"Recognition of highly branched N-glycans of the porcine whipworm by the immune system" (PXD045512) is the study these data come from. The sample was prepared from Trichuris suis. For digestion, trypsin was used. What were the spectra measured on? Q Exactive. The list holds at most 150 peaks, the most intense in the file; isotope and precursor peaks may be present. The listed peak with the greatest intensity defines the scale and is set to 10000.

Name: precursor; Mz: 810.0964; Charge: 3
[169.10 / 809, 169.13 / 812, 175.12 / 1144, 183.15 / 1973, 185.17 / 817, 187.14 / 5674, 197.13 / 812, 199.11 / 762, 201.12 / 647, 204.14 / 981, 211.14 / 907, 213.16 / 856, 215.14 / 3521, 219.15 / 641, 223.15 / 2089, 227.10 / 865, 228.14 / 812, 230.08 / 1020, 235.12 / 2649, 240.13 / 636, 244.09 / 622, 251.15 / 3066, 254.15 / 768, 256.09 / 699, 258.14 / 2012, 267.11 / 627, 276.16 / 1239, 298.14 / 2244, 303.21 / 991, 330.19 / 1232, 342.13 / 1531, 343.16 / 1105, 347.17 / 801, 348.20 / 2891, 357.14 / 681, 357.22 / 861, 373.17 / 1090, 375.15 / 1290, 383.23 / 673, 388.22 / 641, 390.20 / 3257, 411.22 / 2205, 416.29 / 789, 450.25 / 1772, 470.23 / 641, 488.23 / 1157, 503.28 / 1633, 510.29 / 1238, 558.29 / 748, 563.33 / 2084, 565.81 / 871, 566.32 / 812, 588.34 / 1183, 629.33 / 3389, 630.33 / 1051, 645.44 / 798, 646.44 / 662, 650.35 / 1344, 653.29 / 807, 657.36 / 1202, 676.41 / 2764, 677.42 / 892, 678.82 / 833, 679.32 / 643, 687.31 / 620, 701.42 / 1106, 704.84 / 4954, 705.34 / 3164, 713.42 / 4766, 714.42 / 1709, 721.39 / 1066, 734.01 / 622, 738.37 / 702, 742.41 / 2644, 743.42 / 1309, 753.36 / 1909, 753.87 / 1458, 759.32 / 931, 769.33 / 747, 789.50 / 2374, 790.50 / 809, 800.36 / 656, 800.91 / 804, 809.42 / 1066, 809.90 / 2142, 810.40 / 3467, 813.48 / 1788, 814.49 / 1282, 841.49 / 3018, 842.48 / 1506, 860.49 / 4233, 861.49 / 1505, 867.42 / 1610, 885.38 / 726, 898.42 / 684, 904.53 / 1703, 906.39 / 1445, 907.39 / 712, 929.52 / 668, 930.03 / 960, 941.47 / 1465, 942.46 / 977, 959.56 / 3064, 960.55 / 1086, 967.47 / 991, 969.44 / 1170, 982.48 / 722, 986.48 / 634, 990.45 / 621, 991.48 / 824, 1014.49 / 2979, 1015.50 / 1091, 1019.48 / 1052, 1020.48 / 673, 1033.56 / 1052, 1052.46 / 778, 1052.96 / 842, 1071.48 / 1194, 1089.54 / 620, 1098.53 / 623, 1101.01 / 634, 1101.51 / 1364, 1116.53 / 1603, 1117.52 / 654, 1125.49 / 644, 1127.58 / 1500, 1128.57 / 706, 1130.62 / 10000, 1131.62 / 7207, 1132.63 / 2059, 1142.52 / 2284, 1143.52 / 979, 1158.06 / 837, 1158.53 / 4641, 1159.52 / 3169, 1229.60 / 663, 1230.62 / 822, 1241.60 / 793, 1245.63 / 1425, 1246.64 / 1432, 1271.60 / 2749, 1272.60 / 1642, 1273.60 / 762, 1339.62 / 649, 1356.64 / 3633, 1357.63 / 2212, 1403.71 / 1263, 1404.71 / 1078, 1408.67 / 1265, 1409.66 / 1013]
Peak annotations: y2 +GK 204.14, y3 +V 303.21, y4 +I 416.29, y7 +PAE 713.42, y7^2+ 357.22, y8 +F 860.49, y9 +V 959.56, b2 +TL 215.14, b7 738.37, b8 +E 867.42, b9 +F 1014.49, b10 +L 1127.58, b11 +N 1241.60, b12 +D 1356.64, b12^2+ 678.82, y7-H2O^2+ 348.20, y8-H2O 842.48, b2-H2O 197.13, b12-NH3 1339.62, a2 187.14, int(ASV-H2O) 240.13, int(ASV) 258.14, int(PAE) 298.14, int(LND) 343.16, int(PAEI) 411.22, int(PAEIV) 510.29, b12^2+ M+1 679.32, y7 M+1 714.42, y8 M+1 861.49, b10 M+1 1128.57, b12 M+1 1357.63
Best match: TLASVHEEFLNDIVFPAEIVGK
P(correct): 99%
Monoisotopic mass: 2427.2686 Da; Mass error: -0.5 ppm; Matched intensity: 26%; Protein's organism: Trichuris suis; Precursor neutral mass: 2427.267 Da
Further peaks fit a co-eluting peptide: LPHLGC[+57.0215]GYAFINEK (2+), giving b2 211.14, y2 276.16, y3 390.20, y4 503.28, y5 650.35, y6 721.39, b8 898.42, y8 941.47, y9 1101.51, b10 1116.53, y10 1158.53, y12 1408.67